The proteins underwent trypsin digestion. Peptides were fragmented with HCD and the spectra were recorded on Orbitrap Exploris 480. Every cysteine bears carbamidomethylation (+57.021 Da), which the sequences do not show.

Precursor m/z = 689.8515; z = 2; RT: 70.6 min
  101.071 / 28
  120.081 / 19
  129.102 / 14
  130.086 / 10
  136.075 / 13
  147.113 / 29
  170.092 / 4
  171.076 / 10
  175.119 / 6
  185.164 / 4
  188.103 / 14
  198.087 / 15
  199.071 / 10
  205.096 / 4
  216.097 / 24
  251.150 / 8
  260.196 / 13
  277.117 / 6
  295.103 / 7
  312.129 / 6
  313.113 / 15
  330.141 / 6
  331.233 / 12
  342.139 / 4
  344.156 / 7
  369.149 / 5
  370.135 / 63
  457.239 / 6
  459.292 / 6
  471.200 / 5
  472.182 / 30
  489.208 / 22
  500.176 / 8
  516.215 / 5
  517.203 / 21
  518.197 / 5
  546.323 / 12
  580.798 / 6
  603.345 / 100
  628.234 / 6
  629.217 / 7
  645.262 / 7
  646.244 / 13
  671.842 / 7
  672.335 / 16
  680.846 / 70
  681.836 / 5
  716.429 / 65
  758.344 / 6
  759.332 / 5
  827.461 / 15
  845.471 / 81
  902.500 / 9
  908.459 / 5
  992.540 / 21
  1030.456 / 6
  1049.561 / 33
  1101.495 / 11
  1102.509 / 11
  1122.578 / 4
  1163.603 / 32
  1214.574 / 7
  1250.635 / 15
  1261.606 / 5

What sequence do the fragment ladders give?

Precursor m/z 689.8515 at 2+ works out to 1377.688 Da neutral mass.

y series (read from the C-terminus; start 19.018, water plus a proton):
y1 147.113: +128.095 = K
y2 260.196: +113.083 = L/I
y3 331.233: +71.037 = A
y4 459.292: +128.059 = Q
y5 546.323: +87.031 = S
y6 603.345: +57.022 = G
y7 716.429: +113.084 = L/I
y8 845.471: +129.042 = E
y9 992.540: +147.069 = F
y10 1049.561: +57.021 = G
y11 1163.603: +114.042 = N
y12 1250.635: +87.032 = S
Between the last y ion and the whole peptide (MH+): 128.06 = Q

Reading the b ions from the N-terminus, with a proton (1.007) as the start:
b2 216.097: +215.090 = perhaps N + T, or Q + S (order unknown)
b3 330.141: +114.044 = N

QSNGFEIGSQALK, calculated mass 1377.689 Da, is the peptide that was matched. The steps do not tell L from I, so the letters chosen there are not shown by the ladders.

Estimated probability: 99%
Assignments:
mz,ion
603.35,y6
845.47,y8
680.85,precursor-18(2+)
716.43,y7
370.14,b4-17
1049.56,y10
1163.60,y11
147.11,y1
101.07,a1
216.10,b2
992.54,y9
517.20,b5-17
120.08,F immonium
827.46,y8-18
313.11,b3-17
1250.64,y12
198.09,b2-18
129.10,y1-18
188.10,a2
260.20,y2
646.24,b6-17
546.32,y5
331.23,y3
1101.50,b11-18
130.09,y1-17
199.07,b2-17
1214.57,b12-18
344.16,internal-GSQA
645.26,b6-18
758.34,b7-18
277.12,internal-FE
459.29,y4
312.13,b3-18
330.14,b3
1030.46,b10-18
369.15,b4-18
516.22,b5-18
759.33,b7-17
205.10,internal-GF